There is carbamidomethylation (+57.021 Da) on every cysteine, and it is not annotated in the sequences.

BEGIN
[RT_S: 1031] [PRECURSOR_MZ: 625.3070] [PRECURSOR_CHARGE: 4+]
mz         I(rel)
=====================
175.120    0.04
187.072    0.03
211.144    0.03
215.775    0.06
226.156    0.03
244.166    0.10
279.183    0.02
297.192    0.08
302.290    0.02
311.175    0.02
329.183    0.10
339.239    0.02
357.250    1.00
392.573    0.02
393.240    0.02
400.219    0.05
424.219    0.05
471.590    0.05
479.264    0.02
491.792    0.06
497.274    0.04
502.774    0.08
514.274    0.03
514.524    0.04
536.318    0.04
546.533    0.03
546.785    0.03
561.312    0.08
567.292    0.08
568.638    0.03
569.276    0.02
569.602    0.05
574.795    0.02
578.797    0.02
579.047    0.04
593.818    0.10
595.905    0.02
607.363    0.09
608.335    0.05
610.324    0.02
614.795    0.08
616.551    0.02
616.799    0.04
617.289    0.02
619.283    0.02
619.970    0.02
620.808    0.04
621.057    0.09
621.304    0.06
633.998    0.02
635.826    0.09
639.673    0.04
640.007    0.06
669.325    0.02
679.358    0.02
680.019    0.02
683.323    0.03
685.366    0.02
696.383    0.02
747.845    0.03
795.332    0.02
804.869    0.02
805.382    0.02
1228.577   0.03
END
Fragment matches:
y1 +R 175.120
y7 696.383
y11²⁺ 502.774
y12²⁺ +E 567.292
y13²⁺ +H 635.826
y13³⁺ 424.219
y14³⁺ +K[+14.0157] 471.590
y17³⁺ +PGH 568.638
y19³⁺ +GR 639.673
y20³⁺ +H 685.366
y21⁴⁺ +E 546.533
y22⁴⁺ +E 578.797
b2 +GE 187.072
b7 795.332
b11 1228.577
b11²⁺ 614.795
b12²⁺ +H 683.323
b13²⁺ +E 747.845
b15²⁺ +GG 804.869
b16³⁺ +P 569.276
y7-NH3 679.358
precursor-H2O⁴⁺ 620.808
precursor-NH3⁴⁺ 621.057
y21⁴⁺ iso1 546.785
y22⁴⁺ iso1 579.047
precursor-NH3⁴⁺ iso1 621.304
y19³⁺ iso1 640.007
Call: GEEEHGRPGHK[+14.0157]HEGGPPPGGRPGR (prob. 0.50); GEEEHGR[+14.0157]PGHKHEGGPPPGGRPGR (prob. 0.15); GEE[+14.0157]EHGRPGHKHEGGPPPGGRPGR (prob. 0.10); GEEE[+14.0157]HGRPGHKHEGGPPPGGRPGR (prob. 0.10); another sequence or form (prob. 0.15)
These differ only in where the modification sits.
Source protein: Uncharacterized protein (Esi_0020_0174, D8LI04) | Species: Ectocarpus siliculosus | Observed mass: 2497.199 Da

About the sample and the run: Source species: Ectocarpus siliculosus. The sample: strain: Ec32; material: histones from isolated nuclei; extract: acid-extracted histones, SDS-PAGE gel band, protease digest. Enzyme: trypsin. Instrument: Q Exactive HF-X; fragmentation: HCD.